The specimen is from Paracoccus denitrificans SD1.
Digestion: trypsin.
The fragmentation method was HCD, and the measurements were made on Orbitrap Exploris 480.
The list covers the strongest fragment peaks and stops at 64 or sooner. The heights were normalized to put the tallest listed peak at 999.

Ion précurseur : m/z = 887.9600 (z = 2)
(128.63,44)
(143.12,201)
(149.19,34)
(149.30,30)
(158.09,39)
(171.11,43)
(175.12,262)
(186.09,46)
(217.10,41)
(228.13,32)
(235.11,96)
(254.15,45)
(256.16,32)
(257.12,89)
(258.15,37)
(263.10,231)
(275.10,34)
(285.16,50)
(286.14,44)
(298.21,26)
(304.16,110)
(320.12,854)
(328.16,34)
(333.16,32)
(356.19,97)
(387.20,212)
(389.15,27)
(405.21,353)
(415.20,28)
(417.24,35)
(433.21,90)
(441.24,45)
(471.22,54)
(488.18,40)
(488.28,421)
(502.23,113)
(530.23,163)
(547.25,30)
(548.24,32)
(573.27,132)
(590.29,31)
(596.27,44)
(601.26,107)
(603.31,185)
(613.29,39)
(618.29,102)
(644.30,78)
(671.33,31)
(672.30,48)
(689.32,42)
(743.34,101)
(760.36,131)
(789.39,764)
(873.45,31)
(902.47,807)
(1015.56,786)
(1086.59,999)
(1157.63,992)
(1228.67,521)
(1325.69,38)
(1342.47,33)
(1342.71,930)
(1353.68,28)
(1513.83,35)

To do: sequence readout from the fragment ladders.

The precursor m/z of 887.9600 at charge 2+ translates to a neutral mass of 1773.905 Da.

y ladder (C-terminus first), start = water + proton (19.018):
y1 175.12: +156.10 = R
y2 304.16: +129.04 = E
y3 417.24: +113.08 = L/I
y4 488.28: +71.04 = A
y5 603.31: +115.03 = D
y6 789.39: +186.08 = W
y7 902.47: +113.08 = L/I
y8 1015.56: +113.09 = L/I
y9 1086.59: +71.03 = A
y10 1157.63: +71.04 = A
y11 1228.67: +71.04 = A
y12 1342.71: +114.04 = N
Subtracting the last y ion from MH+: 432.20 = an unresolved gap

We read the b series from the N-terminus, starting from a proton (1.007):
b2 263.10: +262.09 = a mass that would fit D + F, or M + M
b3 320.12: +57.02 = G
b4 433.21: +113.09 = L/I
b5 547.25: +114.04 = N
b6 618.29: +71.04 = A
b7 689.32: +71.03 = A
b8 760.36: +71.04 = A
b9 873.45: +113.09 = L/I

What the steps support is (262.09 Da)GLNAAALLWDALER; they leave the rest open. I and L are not distinguished.

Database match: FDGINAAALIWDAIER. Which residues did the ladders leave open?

FD weighs 262.095, for the gap of 262.09.
Whole peptide: calculated 1773.905 Da, measured 1773.905.

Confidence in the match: almost certain, 99%
Fragment matches: y1 = 175.12 | y2 = 304.16 | y3 = 417.24 | y4 = 488.28 | y5 = 603.31 | y6 = 789.39 | y7 = 902.47 | y8 = 1015.56 | y9 = 1086.59 | y10 = 1157.63 | y11 = 1228.67 | y12 = 1342.71 | b2 = 263.10 | b3 = 320.12 | b4 = 433.21 | b5 = 547.25 | b6 = 618.29 | b7 = 689.32 | b8 = 760.36 | b9 = 873.45 | y1-17 = 158.09 | y12-17 = 1325.69 | b4-18 = 415.20 | b5-17 = 530.23 | b6-17 = 601.26 | b7-17 = 672.30 | b8-17 = 743.34 | a2 = 235.11 | a4 = 405.21 | a6 = 590.29 | int(GI-28) = 143.12 | int(GI) = 171.11 | int(NA) = 186.09 | int(IN) = 228.13 | int(AAL) = 256.16 | int(NAA) = 257.12 | int(GIN) = 285.16 | int(DGI) = 286.14 | int(ALI) = 298.21 | int(NAAA) = 328.16 | int(GINA) = 356.19